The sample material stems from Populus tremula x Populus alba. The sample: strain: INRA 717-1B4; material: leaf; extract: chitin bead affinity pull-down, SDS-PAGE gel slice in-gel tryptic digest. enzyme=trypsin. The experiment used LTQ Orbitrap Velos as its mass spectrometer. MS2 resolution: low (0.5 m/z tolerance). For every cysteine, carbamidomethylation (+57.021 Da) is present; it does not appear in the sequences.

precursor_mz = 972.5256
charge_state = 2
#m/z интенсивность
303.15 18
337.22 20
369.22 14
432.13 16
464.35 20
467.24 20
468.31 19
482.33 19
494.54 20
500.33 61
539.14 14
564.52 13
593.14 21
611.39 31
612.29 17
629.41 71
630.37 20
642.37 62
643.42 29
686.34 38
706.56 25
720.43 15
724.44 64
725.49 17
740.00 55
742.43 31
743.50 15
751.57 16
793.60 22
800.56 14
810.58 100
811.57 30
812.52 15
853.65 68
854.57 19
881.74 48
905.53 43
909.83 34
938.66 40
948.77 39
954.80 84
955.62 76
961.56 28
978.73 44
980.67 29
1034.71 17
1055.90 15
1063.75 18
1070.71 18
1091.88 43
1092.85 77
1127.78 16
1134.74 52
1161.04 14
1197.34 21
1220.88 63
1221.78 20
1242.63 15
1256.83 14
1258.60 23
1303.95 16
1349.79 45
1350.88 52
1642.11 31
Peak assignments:
y7	810.58
b7	853.65
b6	724.44
y11	1220.88
y5	642.37
b10	1134.74
y8	881.74
y12	1349.79
y9	978.73
y10	1091.88
b8-H2O	948.77
b15	1642.11
y7 iso1	811.57
y5 iso1	643.42
b6-H2O	706.56
y7-NH3	793.60
y11 iso1	1221.78
b4	467.24
b7 iso1	854.57
b9	1063.75
y2	303.15
b6 iso1	725.49
Best match: (pyro)-QLIEKEEIPAPAPIEQR
Estimated confidence: very high, 99%
Modified residues: cyclisation to pyroglutamate on the N-terminus; Elemental formula: C87H142N22O28; Precursor error: +0.1 ppm; Cleavages seen: 9 of 16